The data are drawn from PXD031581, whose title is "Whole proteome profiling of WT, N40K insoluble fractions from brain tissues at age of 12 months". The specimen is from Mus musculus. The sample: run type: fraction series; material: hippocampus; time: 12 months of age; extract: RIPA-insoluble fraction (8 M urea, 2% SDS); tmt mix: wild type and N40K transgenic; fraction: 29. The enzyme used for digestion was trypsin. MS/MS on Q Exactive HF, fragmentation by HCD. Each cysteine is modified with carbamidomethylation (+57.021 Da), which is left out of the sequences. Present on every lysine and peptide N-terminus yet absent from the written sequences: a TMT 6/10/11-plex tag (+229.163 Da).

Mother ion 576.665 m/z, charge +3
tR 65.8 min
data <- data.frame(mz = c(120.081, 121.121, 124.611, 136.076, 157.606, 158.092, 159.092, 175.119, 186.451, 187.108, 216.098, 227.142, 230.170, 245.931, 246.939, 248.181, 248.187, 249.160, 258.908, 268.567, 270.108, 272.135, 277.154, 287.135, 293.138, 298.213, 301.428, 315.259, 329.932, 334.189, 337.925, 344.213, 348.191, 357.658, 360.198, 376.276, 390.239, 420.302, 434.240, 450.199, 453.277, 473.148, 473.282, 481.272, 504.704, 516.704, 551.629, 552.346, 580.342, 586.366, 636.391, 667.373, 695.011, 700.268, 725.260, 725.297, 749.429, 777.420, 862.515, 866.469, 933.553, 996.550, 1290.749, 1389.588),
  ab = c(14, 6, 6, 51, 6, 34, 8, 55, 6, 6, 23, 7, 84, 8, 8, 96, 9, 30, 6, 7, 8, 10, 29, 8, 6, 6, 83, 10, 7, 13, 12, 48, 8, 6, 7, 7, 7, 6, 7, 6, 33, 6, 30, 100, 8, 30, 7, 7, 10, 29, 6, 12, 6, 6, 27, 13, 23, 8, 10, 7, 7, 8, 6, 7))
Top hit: NHVSQAIYLLANR
Match probability: 99%
Share of listed intensity explained: 60%; Backbone bonds with an ion: 11 of 12; Source protein: Protein rogdi homolog (Rogdi, Q3TDK6); Precursor neutral mass: 1726.973 Da
Ions assigned:
Imm-Y	136.076
y1-NH3	158.092
y1	175.119
int VS	187.108
int SQ	216.098
tag ion	230.170
int IY-CO	249.160
y2-NH3	272.135
int IY	277.154
int SQA	287.135
int LLA	298.213
b4++	334.189
b1	344.213
int AIY	348.191
y3	360.198
int IYL	390.239
a2	453.277
y4	473.282
b2	481.272
a3	552.346
b3	580.342
y5	586.366
b4	667.373
y6	749.429
b5-H2O	777.420
y7	862.515
b6	866.469
y8	933.553